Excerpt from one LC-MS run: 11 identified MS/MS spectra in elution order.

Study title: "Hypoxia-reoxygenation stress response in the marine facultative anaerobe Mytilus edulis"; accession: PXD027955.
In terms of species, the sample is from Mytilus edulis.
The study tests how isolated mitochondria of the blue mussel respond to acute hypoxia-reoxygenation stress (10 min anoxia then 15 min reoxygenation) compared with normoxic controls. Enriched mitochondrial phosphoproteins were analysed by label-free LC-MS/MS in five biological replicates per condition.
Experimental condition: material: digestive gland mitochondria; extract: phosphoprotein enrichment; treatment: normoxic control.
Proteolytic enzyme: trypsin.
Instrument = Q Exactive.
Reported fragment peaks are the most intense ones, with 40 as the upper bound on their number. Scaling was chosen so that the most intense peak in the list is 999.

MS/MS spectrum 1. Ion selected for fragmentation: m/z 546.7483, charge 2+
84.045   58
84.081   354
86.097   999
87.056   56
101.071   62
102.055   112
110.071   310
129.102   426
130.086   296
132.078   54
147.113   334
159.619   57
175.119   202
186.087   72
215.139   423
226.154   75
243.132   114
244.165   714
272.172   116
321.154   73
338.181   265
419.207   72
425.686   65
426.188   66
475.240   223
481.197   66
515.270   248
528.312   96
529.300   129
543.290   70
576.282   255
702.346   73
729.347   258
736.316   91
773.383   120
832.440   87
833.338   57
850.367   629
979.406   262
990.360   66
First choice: LENC(cam)THYR (very strong)
Assignments:
84.045   58 = E-18 immonium
84.081   354 = unknown
86.097   999 = L/I immonium
87.056   56 = N immonium
101.071   62 = unknown
102.055   112 = E immonium
110.071   310 = H immonium
129.102   426 = unknown
130.086   296 = unknown
132.078   54 = unknown
147.113   334 = unknown
159.619   57 = unknown
175.119   202 = y1
186.087   72 = unknown
215.139   423 = a2
226.154   75 = unknown
243.132   114 = b2
244.165   714 = unknown
272.172   116 = unknown
321.154   73 = y2-17
338.181   265 = y2
419.207   72 = unknown
425.686   65 = y6^2
426.188   66 = y6^2 M+1
475.240   223 = y3
481.197   66 = y7-18^2
515.270   248 = unknown
528.312   96 = unknown
529.300   129 = unknown
543.290   70 = unknown
576.282   255 = y4
702.346   73 = unknown
729.347   258 = unknown
736.316   91 = y5
773.383   120 = unknown
832.440   87 = unknown
833.338   57 = y6-17
850.367   629 = y6
979.406   262 = y7
990.360   66 = unknown

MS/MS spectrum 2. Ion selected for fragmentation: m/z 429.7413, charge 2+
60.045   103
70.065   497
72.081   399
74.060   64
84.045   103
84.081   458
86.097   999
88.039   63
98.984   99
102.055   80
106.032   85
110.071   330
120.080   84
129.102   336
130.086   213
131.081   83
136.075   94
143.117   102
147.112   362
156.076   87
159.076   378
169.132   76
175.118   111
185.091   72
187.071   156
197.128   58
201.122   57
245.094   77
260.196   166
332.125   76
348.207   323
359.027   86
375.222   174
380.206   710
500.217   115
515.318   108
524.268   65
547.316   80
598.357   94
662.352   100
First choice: VPM(ox)SPAIK (very strong)
Assignments:
60.045   103 = S immonium
70.065   497 = P immonium
72.081   399 = V immonium
74.060   64 = unknown
84.045   103 = unknown
84.081   458 = K-17 immonium
86.097   999 = L/I immonium
88.039   63 = unknown
98.984   99 = unknown
102.055   80 = unknown
106.032   85 = unknown
110.071   330 = unknown
120.080   84 = unknown
129.102   336 = y1-18
130.086   213 = y1-17
131.081   83 = unknown
136.075   94 = unknown
143.117   102 = unknown
147.112   362 = y1
156.076   87 = unknown
159.076   378 = unknown
169.132   76 = a2
175.118   111 = unknown
185.091   72 = internal-SP
187.071   156 = unknown
197.128   58 = b2
201.122   57 = unknown
245.094   77 = internal-PM(ox)
260.196   166 = y2
332.125   76 = internal-PM(ox)S
348.207   323 = y7-64^2
359.027   86 = unknown
375.222   174 = unknown
380.206   710 = y7^2
500.217   115 = internal-PM(ox)SPA
515.318   108 = y5
524.268   65 = unknown
547.316   80 = unknown
598.357   94 = y6-64
662.352   100 = y6

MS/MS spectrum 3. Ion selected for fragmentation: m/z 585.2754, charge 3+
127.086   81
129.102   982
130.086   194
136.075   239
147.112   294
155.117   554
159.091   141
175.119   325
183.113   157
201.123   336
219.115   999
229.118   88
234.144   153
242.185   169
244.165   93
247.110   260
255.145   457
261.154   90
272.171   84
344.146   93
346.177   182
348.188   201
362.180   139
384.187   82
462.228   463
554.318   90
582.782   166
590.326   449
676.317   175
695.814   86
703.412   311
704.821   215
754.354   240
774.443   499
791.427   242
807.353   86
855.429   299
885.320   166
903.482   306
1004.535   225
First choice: M(ox)VVEDC(cam)TEALKNNSK (very strong)
Assignments:
127.086   81 = unknown
129.102   982 = y1-18
130.086   194 = y1-17
136.075   239 = unknown
147.112   294 = y1
155.117   554 = unknown
159.091   141 = unknown
175.119   325 = unknown
183.113   157 = b2-64
201.123   336 = internal-VE-28
219.115   999 = a2
229.118   88 = internal-VE
234.144   153 = y2
242.185   169 = internal-LK
244.165   93 = unknown
247.110   260 = b2
255.145   457 = unknown
261.154   90 = unknown
272.171   84 = unknown
344.146   93 = internal-VED
346.177   182 = b3
348.188   201 = y3
362.180   139 = unknown
384.187   82 = unknown
462.228   463 = y4
554.318   90 = unknown
582.782   166 = y10^2
590.326   449 = y5
676.317   175 = unknown
695.814   86 = y12-18^2
703.412   311 = y6
704.821   215 = y12^2
754.354   240 = y13^2
774.443   499 = y7
791.427   242 = unknown
807.353   86 = unknown
855.429   299 = unknown
885.320   166 = unknown
903.482   306 = y8
1004.535   225 = y9

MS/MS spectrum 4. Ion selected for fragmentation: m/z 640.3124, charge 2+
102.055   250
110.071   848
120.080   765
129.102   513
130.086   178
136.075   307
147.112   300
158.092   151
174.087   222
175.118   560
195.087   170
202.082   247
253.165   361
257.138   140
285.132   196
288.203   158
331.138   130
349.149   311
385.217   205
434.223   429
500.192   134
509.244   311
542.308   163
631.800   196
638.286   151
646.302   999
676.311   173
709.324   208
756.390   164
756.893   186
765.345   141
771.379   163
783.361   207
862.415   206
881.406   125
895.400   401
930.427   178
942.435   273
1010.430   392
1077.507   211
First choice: LRDWAEGNYR (very strong)
Assignments:
102.055   250 = E immonium
110.071   848 = unknown
120.080   765 = unknown
129.102   513 = unknown
130.086   178 = unknown
136.075   307 = Y immonium
147.112   300 = unknown
158.092   151 = y1-17
174.087   222 = unknown
175.118   560 = y1
195.087   170 = unknown
202.082   247 = unknown
253.165   361 = b2-17
257.138   140 = unknown
285.132   196 = unknown
288.203   158 = unknown
331.138   130 = unknown
349.149   311 = unknown
385.217   205 = b3
434.223   429 = unknown
500.192   134 = unknown
509.244   311 = y4
542.308   163 = unknown
631.800   196 = prec-17^2
638.286   151 = y5
646.302   999 = unknown
676.311   173 = unknown
709.324   208 = y6
756.390   164 = unknown
756.893   186 = unknown
765.345   141 = unknown
771.379   163 = b6
783.361   207 = unknown
862.415   206 = unknown
881.406   125 = unknown
895.400   401 = y7
930.427   178 = unknown
942.435   273 = b8
1010.430   392 = y8
1077.507   211 = unknown

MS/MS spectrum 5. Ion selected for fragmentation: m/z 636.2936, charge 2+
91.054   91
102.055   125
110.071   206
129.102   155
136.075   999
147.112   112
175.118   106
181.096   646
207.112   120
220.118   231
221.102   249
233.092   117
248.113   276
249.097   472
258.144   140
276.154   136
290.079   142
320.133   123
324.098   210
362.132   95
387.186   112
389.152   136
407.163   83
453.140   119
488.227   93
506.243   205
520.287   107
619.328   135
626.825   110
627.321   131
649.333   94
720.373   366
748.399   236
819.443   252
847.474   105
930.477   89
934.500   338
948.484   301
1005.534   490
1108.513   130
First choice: YC(cam)EVTLTEEK (very strong)
Assignments:
91.054   91 = unknown
102.055   125 = E immonium
110.071   206 = unknown
129.102   155 = y1-18
136.075   999 = Y immonium
147.112   112 = y1
175.118   106 = unknown
181.096   646 = unknown
207.112   120 = unknown
220.118   231 = unknown
221.102   249 = unknown
233.092   117 = unknown
248.113   276 = unknown
249.097   472 = unknown
258.144   140 = y2-18
276.154   136 = y2
290.079   142 = internal-C(cam)E
320.133   123 = unknown
324.098   210 = b2
362.132   95 = unknown
387.186   112 = y3-18
389.152   136 = unknown
407.163   83 = unknown
453.140   119 = b3
488.227   93 = y4-18
506.243   205 = y4
520.287   107 = unknown
619.328   135 = y5
626.825   110 = unknown
627.321   131 = unknown
649.333   94 = unknown
720.373   366 = y6
748.399   236 = unknown
819.443   252 = y7
847.474   105 = unknown
930.477   89 = y8-18
934.500   338 = unknown
948.484   301 = y8
1005.534   490 = unknown
1108.513   130 = y9

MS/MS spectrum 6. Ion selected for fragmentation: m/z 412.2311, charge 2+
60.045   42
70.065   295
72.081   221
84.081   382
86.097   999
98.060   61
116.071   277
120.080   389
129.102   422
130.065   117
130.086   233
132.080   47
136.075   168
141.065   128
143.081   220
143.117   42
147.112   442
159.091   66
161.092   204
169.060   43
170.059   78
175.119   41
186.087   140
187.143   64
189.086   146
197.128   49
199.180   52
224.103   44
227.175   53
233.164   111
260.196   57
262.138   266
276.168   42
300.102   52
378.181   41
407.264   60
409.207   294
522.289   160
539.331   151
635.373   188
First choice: STLIFDK (very strong)
Assignments:
60.045   42 = a1
70.065   295 = unknown
72.081   221 = unknown
84.081   382 = K-17 immonium
86.097   999 = L/I immonium
98.060   61 = unknown
116.071   277 = unknown
120.080   389 = F immonium
129.102   422 = y1-18
130.065   117 = unknown
130.086   233 = y1-17
132.080   47 = unknown
136.075   168 = unknown
141.065   128 = unknown
143.081   220 = unknown
143.117   42 = unknown
147.112   442 = y1
159.091   66 = unknown
161.092   204 = a2
169.060   43 = unknown
170.059   78 = unknown
175.119   41 = unknown
186.087   140 = unknown
187.143   64 = unknown
189.086   146 = b2
197.128   49 = unknown
199.180   52 = internal-LI-28
224.103   44 = unknown
227.175   53 = internal-LI
233.164   111 = unknown
260.196   57 = unknown
262.138   266 = y2
276.168   42 = unknown
300.102   52 = unknown
378.181   41 = unknown
407.264   60 = unknown
409.207   294 = y3
522.289   160 = y4
539.331   151 = unknown
635.373   188 = y5

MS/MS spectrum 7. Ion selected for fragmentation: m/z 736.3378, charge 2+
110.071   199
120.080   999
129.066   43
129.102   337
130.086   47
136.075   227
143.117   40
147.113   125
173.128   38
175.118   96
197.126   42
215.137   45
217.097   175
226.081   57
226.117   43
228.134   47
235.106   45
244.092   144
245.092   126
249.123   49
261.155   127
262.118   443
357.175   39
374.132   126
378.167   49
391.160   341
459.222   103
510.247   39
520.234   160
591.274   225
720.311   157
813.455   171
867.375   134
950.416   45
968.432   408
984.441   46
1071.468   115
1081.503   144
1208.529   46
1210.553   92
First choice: FNEITFEAGSDNK (very strong)
Assignments:
110.071   199 = unknown
120.080   999 = F immonium
129.066   43 = internal-AG
129.102   337 = y1-18
130.086   47 = y1-17
136.075   227 = unknown
143.117   40 = unknown
147.113   125 = y1
173.128   38 = unknown
175.118   96 = unknown
197.126   42 = internal-IT-18
215.137   45 = internal-IT
217.097   175 = unknown
226.081   57 = internal-NE-18
226.117   43 = unknown
228.134   47 = unknown
235.106   45 = unknown
244.092   144 = internal-NE
245.092   126 = b2-17
249.123   49 = internal-TF
261.155   127 = y2
262.118   443 = b2
357.175   39 = internal-NEI
374.132   126 = b3-17
378.167   49 = internal-TFE
391.160   341 = b3
459.222   103 = unknown
510.247   39 = unknown
520.234   160 = y5
591.274   225 = y6
720.311   157 = y7
813.455   171 = unknown
867.375   134 = y8
950.416   45 = y9-18
968.432   408 = y9
984.441   46 = unknown
1071.468   115 = unknown
1081.503   144 = y10
1208.529   46 = unknown
1210.553   92 = y11

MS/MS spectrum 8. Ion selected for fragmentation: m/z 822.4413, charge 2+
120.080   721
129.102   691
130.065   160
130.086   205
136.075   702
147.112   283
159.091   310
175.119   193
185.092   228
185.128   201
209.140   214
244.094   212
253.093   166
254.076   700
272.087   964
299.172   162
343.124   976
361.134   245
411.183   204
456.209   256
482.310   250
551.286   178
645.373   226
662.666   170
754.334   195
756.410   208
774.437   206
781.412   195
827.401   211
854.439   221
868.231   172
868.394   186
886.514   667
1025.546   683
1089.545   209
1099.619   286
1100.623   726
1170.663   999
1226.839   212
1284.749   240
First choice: DSSALANVLQYHVVK (very strong)
Assignments:
120.080   721 = unknown
129.102   691 = y1-18
130.065   160 = unknown
130.086   205 = y1-17
136.075   702 = Y immonium
147.112   283 = y1
159.091   310 = unknown
175.119   193 = unknown
185.092   228 = unknown
185.128   201 = internal-AL
209.140   214 = unknown
244.094   212 = unknown
253.093   166 = unknown
254.076   700 = unknown
272.087   964 = b3-18
299.172   162 = internal-LAN
343.124   976 = b4-18
361.134   245 = b4
411.183   204 = unknown
456.209   256 = b5-18
482.310   250 = y4
551.286   178 = unknown
645.373   226 = y5
662.666   170 = unknown
754.334   195 = unknown
756.410   208 = y6-17
774.437   206 = unknown
781.412   195 = unknown
827.401   211 = unknown
854.439   221 = b9-17
868.231   172 = unknown
868.394   186 = unknown
886.514   667 = y7
1025.546   683 = unknown
1089.545   209 = unknown
1099.619   286 = y9
1100.623   726 = unknown
1170.663   999 = y10
1226.839   212 = unknown
1284.749   240 = unknown

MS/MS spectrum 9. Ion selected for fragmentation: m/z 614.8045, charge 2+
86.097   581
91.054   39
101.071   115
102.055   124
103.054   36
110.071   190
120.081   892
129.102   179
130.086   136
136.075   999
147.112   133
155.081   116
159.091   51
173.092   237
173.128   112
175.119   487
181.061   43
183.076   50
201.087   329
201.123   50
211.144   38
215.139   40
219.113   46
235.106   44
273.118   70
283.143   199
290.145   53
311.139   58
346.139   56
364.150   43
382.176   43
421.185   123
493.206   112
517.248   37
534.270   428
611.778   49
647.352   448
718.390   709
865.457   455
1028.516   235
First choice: EAYFAILMDR (very strong)
Assignments:
86.097   581 = L/I immonium
91.054   39 = unknown
101.071   115 = unknown
102.055   124 = a1
103.054   36 = unknown
110.071   190 = unknown
120.081   892 = F immonium
129.102   179 = unknown
130.086   136 = unknown
136.075   999 = Y immonium
147.112   133 = unknown
155.081   116 = unknown
159.091   51 = unknown
173.092   237 = a2
173.128   112 = unknown
175.119   487 = y1
181.061   43 = unknown
183.076   50 = b2-18
201.087   329 = b2
201.123   50 = unknown
211.144   38 = unknown
215.139   40 = unknown
219.113   46 = internal-FA
235.106   44 = internal-AY
273.118   70 = y2-17
283.143   199 = internal-YF-28
290.145   53 = y2
311.139   58 = internal-YF
346.139   56 = b3-18
364.150   43 = b3
382.176   43 = internal-AYF
421.185   123 = y3
493.206   112 = b4-18
517.248   37 = y4-17
534.270   428 = y4
611.778   49 = unknown
647.352   448 = y5
718.390   709 = y6
865.457   455 = y7
1028.516   235 = y8

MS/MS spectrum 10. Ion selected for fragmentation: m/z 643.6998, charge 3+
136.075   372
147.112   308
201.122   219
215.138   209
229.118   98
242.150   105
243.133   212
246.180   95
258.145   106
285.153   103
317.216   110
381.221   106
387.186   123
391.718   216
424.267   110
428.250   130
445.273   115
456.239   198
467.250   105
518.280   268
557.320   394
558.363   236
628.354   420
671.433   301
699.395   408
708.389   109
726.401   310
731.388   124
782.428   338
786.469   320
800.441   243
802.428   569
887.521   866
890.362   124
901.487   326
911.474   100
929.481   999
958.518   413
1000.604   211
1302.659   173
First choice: RPFGVAATEITDILQGLK (very strong)
Assignments:
136.075   372 = unknown
147.112   308 = y1
201.122   219 = b3^2
215.138   209 = internal-IT
229.118   98 = internal-DI
242.150   105 = internal-LQ
243.133   212 = internal-EI
246.180   95 = unknown
258.145   106 = unknown
285.153   103 = unknown
317.216   110 = y3
381.221   106 = unknown
387.186   123 = unknown
391.718   216 = b8-18^2
424.267   110 = unknown
428.250   130 = y4-17
445.273   115 = y4
456.239   198 = b9-18^2
467.250   105 = unknown
518.280   268 = unknown
557.320   394 = b5
558.363   236 = y5
628.354   420 = b6
671.433   301 = y6
699.395   408 = b7
708.389   109 = unknown
726.401   310 = unknown
731.388   124 = unknown
782.428   338 = b8-18
786.469   320 = y7
800.441   243 = b8
802.428   569 = unknown
887.521   866 = y8
890.362   124 = unknown
901.487   326 = a9
911.474   100 = b9-18
929.481   999 = b9
958.518   413 = unknown
1000.604   211 = y9
1302.659   173 = unknown

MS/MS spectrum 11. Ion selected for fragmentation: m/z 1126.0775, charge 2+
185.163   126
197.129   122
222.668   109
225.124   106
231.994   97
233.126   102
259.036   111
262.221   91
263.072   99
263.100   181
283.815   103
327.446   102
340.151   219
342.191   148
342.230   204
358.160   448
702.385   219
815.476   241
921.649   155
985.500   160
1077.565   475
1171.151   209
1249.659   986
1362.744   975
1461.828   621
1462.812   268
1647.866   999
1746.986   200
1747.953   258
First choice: ELDFVGEVITAFDLGKDQVR (strong)
Assignments:
185.163   126 = unknown
197.129   122 = unknown
222.668   109 = unknown
225.124   106 = b2-18
231.994   97 = unknown
233.126   102 = unknown
259.036   111 = unknown
262.221   91 = unknown
263.072   99 = unknown
263.100   181 = unknown
283.815   103 = unknown
327.446   102 = unknown
340.151   219 = b3-18
342.191   148 = unknown
342.230   204 = unknown
358.160   448 = b3
702.385   219 = y6
815.476   241 = y7
921.649   155 = unknown
985.500   160 = unknown
1077.565   475 = y9
1171.151   209 = unknown
1249.659   986 = y11
1362.744   975 = y12
1461.828   621 = y13
1462.812   268 = unknown
1647.866   999 = y15
1746.986   200 = unknown
1747.953   258 = unknown